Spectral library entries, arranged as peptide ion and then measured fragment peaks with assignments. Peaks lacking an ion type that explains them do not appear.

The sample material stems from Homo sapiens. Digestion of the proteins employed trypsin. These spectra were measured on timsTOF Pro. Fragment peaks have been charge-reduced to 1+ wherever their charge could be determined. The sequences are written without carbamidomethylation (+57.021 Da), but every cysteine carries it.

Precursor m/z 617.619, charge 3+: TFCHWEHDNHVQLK
1. 388.258; 17 y3
2. 427.232; 8 y7 2+
3. 546.214; 10 b4
4. 557.218; 10 b8 2+
5. 613.221; 13 CHWE internal
6. 723.787; 9 b11-NH3 2+
7. 738.432; 12 y6
8. 852.874; 15 b13 2+
9. 1463.594; 30 b11
10. 1591.665; 25 b12
11. 1602.725; 100 y12
12. 1749.804; 23 y13
Confidence in the match: confident